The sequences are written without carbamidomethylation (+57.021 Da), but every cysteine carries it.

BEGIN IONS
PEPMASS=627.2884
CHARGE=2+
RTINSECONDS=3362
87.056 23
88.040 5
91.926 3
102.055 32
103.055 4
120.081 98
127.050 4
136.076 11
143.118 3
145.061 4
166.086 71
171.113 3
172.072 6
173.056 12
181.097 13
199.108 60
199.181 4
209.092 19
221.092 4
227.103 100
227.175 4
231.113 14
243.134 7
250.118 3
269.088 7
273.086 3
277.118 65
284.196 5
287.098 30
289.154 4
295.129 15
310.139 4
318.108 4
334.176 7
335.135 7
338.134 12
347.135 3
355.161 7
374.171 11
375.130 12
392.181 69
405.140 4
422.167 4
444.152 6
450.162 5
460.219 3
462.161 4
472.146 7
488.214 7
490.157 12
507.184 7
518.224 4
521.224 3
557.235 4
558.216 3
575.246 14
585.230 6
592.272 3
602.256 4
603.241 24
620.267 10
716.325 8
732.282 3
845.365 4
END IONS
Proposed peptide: DGNYGLIEPEF
Conf.: firm, 99%
Could also be: none found
Chemical formula: C57H80N12O20; Monoisotopic mass: 1252.5612 Da; Bonds covered: 9 of 10; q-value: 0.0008; Protein match: Ribosome hibernation promoting factor (hpf, A3DJE4); Location: 167-177; Residues whose order the peaks leave open: D1-G2
Assignments: y1 (166.09), y2 (295.13), y3 (392.18), y4 (521.22), b2 (173.06), b3 (287.10), b4 (450.16), b5 (507.18), b6 (620.27), y2-H2O (277.12), y3-H2O (374.17), b3-H2O (269.09), b5-NH3 (490.16), b6-H2O (602.26), b6-NH3 (603.24), b7-NH3 (716.33), b8-NH3 (845.37), a1 (88.04), a2 (145.06), a4 (422.17), a6 (592.27), internal-GL-CO (143.12), internal-GL (171.11), internal-GN (172.07), internal-EP-CO (199.11), internal-LI-CO (199.18), internal-EP-H2O (209.09), internal-YG (221.09), internal-EP (227.10), internal-LI (227.18), internal-IE (243.13), internal-GLI (284.20), internal-YGL (334.18), internal-GNY (335.14), N immonium (87.06), E immonium (102.06), F immonium (120.08), Y immonium (136.08)

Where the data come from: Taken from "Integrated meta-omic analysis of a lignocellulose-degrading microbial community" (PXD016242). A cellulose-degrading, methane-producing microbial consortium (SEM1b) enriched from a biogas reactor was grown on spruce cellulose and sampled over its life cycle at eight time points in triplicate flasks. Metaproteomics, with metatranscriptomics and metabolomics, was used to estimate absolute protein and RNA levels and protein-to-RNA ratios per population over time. Sample conditions: organism: SEM1b microbial consortium (Ruminiclostridium thermocellum, Coprothermobacter proteolyticus, Methanothermobacter thermautotrophicus and others); material: cells from culture; medium: spruce cellulose medium; time: 13 h. Digestion protease: trypsin. Instrument and fragmentation method: Q Exactive, HCD.